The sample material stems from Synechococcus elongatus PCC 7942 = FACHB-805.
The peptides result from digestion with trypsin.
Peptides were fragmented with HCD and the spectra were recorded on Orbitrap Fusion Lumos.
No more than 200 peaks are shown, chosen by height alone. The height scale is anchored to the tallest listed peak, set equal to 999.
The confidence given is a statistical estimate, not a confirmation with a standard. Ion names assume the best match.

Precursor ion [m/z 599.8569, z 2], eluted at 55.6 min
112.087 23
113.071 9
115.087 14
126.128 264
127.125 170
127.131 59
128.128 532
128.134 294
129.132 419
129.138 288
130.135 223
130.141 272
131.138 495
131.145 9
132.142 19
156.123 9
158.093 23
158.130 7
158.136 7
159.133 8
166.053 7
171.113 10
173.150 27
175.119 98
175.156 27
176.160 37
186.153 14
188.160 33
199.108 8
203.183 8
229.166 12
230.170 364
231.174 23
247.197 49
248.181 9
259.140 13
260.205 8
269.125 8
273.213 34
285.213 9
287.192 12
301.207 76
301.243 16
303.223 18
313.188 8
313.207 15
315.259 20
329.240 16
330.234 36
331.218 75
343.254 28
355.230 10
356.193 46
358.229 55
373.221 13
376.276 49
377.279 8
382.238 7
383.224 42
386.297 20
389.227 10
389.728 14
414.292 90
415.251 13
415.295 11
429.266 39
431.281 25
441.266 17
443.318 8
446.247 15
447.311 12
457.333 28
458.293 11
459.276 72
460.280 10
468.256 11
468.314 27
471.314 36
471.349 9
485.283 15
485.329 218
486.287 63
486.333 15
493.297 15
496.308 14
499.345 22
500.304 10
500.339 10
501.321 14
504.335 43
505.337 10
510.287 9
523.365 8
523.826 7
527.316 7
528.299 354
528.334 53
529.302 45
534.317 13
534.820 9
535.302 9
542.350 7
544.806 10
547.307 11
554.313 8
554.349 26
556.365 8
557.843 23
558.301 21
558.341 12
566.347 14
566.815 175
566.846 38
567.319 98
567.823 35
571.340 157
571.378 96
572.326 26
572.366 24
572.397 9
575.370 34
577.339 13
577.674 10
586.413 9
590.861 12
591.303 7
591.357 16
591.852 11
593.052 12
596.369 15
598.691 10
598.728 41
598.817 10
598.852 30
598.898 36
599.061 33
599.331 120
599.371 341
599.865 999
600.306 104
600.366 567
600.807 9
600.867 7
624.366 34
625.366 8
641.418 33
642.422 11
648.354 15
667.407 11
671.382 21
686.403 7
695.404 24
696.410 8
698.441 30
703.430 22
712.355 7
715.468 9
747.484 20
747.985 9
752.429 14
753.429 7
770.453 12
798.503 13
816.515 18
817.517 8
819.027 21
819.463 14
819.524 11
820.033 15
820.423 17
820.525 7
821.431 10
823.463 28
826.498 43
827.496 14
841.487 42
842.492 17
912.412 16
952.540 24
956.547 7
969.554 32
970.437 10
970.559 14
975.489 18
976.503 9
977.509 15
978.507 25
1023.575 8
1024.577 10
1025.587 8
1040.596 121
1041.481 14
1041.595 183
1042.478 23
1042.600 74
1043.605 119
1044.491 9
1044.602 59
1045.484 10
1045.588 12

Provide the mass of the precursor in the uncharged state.
1197.699 Da [(m/z − 1.00728) × 2].

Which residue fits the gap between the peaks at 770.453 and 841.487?
Observed 71.034, residue mass 71.037, matched to alanine (A).

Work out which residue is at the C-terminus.
Residue: arginine (R).

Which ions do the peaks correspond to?
112.087 imm(R-17)
126.128 reporter ion
127.125 reporter ion
127.131 reporter ion
128.128 reporter ion
128.134 reporter ion
129.132 reporter ion
129.138 reporter ion
130.135 reporter ion
130.141 reporter ion
131.138 reporter ion
131.145 reporter ion
132.142 reporter ion M+1
158.093 y1-17
175.119 y1
230.170 tag ion
231.174 tag ion M+1
259.140 y2-17
330.234 a1
356.193 y3-17
358.229 b1
373.221 y3
429.266 b2
500.339 a3
528.334 b3
558.301 y5
599.865 parent^2
600.366 parent^2 M+1
600.867 parent^2 M+2
641.418 b4
642.422 b4 M+1
671.382 y6
698.441 b5
770.453 y7
798.503 a6
826.498 b6
827.496 b6 M+1
841.487 y8
842.492 y8 M+1

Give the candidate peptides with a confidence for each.
- (+229.16)-QAVIGQPTR (0.99)